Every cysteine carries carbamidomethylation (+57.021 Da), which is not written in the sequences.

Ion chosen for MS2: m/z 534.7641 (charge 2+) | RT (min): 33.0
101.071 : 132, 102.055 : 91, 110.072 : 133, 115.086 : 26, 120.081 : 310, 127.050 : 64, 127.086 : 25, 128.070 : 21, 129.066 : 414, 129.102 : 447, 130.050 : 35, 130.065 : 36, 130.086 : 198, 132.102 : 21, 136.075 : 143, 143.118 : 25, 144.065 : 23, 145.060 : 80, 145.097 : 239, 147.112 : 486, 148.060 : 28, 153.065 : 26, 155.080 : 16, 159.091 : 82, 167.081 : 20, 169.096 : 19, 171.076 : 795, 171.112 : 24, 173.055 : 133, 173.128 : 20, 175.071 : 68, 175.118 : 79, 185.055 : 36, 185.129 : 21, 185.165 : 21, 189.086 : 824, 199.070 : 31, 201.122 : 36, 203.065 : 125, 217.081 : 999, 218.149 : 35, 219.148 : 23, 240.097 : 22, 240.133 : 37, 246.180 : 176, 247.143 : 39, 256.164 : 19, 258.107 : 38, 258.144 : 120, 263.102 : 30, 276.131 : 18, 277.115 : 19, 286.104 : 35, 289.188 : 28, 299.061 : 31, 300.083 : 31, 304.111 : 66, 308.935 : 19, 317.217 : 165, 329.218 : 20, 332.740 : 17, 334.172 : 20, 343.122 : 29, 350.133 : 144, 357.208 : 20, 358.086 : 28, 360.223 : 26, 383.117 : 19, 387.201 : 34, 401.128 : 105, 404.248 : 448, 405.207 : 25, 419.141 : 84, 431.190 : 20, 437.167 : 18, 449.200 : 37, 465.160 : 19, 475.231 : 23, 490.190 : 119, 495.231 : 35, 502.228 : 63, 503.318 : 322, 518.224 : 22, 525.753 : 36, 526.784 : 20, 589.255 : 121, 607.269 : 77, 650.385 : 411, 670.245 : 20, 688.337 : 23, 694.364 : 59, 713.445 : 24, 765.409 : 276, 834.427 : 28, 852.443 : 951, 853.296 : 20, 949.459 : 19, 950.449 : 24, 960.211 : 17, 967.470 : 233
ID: TDSDFVSAVK - 99%
Elemental formula: C46H73N11O18; Precursor error: +0.1 ppm; Bond coverage: 9 of 9; Protein match: A-kinase anchor protein 4 (AKAP4, Q5JQC9); Taxon: Homo sapiens; Neutral mass: 1067.514 Da; Stretches of unproven order: none
Interpreted peaks:
  120.081 imm(F)
  129.102 y1-H2O
  130.086 y1-NH3
  143.118 internal-AV-CO
  147.112 y1
  171.112 internal-AV
  175.071 internal-DS-CO
  185.055 internal-DS-H2O
  189.086 a2
  199.070 b2-H2O
  203.065 internal-DS
  217.081 b2
  219.148 internal-FV-CO
  240.133 internal-VSA-H2O
  246.180 y2
  247.143 internal-FV
  258.144 internal-VSA
  263.102 internal-DF
  286.104 b3-H2O
  304.111 b3
  317.217 y3
  334.172 internal-FVS
  350.133 internal-SDF
  401.128 b4-H2O
  404.248 y4
  419.141 b4
  449.200 internal-SDFV
  465.160 internal-DSDF
  475.231 y9-H2O 2+
  503.318 y5
  525.753 precursor-H2O 2+
  650.385 y6
  765.409 y7
  834.427 y8-H2O
  852.443 y8
  949.459 y9-H2O
  950.449 y9-NH3
  967.470 y9

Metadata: Sample origin: Homo sapiens. Experimental condition: material: ejaculated spermatozoa. Fragmentation used: HCD.